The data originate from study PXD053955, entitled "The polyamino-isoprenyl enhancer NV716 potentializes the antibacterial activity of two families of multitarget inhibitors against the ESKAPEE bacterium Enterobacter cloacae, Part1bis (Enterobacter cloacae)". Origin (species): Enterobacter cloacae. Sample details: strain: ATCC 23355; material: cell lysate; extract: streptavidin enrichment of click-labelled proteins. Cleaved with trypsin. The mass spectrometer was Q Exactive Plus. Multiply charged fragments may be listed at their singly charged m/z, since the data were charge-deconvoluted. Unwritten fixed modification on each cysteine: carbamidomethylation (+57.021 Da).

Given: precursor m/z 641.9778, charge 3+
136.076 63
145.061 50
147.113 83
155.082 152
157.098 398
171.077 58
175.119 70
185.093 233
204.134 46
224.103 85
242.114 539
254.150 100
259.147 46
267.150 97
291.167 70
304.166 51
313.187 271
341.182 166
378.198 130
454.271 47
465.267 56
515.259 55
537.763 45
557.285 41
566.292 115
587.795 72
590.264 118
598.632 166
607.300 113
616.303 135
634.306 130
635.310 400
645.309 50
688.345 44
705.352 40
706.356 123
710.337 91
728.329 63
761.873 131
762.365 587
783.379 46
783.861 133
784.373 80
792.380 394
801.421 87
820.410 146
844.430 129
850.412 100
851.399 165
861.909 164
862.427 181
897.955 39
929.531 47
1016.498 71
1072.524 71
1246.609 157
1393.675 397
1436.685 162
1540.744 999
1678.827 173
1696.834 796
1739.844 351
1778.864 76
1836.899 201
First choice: no peptide assigned